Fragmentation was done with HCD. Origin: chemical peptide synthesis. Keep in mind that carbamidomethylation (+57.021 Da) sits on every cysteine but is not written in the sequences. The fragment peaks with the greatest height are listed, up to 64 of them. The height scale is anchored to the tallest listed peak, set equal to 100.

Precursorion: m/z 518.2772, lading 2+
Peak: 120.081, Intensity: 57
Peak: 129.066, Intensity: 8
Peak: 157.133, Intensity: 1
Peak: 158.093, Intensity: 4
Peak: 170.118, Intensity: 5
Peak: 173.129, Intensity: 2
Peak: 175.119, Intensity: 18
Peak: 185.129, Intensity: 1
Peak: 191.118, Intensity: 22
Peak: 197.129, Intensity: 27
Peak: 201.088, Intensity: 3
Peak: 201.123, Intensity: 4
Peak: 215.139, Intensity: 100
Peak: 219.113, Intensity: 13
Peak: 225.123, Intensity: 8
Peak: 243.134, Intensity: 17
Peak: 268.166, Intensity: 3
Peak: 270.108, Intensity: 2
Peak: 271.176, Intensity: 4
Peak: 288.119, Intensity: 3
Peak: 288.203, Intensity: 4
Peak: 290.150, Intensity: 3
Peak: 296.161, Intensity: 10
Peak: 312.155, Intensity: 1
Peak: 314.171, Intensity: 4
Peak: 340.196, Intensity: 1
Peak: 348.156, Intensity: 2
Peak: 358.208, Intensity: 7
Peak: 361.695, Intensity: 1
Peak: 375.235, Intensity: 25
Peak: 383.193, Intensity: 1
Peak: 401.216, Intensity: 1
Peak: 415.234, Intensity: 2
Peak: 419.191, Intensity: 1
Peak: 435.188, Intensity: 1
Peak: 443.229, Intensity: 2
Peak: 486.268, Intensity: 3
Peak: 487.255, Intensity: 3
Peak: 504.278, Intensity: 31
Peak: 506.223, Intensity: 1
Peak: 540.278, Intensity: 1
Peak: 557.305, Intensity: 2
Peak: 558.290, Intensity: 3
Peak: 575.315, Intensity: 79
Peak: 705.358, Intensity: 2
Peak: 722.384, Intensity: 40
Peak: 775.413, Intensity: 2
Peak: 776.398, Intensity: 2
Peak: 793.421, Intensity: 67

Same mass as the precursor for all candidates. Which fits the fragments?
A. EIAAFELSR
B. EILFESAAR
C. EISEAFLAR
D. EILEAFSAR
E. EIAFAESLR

The answer is E.

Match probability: 0.99
What each peak is: 175.119 (y(1)) | 288.203 (y(2)) | 375.235 (y(3)) | 504.278 (y(4)) | 575.315 (y(5)) | 722.384 (y(6)) | 361.695 (y(6) 2+) | 793.421 (y(7)) | 243.134 (b(2)) | 314.171 (b(3)) | 158.093 (y(1)-NH3) | 271.176 (y(2)-NH3) | 358.208 (y(3)-NH3) | 486.268 (y(4)-H2O) | 487.255 (y(4)-NH3) | 557.305 (y(5)-H2O) | 558.290 (y(5)-NH3) | 705.358 (y(6)-NH3) | 775.413 (y(7)-H2O) | 776.398 (y(7)-NH3) | 225.123 (b(2)-H2O) | 296.161 (b(3)-H2O) | 443.229 (b(4)-H2O) | 215.139 (a(2)) | 157.133 (internal-IA-CO) | 173.129 (internal-SL-CO) | 185.129 (internal-IA) | 191.118 (internal-AF-CO) | 201.088 (internal-AE) | 201.123 (internal-SL) | 219.113 (internal-AF) | 270.108 (internal-AES-H2O) | 288.119 (internal-AES) | 290.150 (internal-AFA) | 348.156 (internal-FAE) | 419.191 (internal-AFAE) | 435.188 (internal-FAES) | 120.081 (imm. F)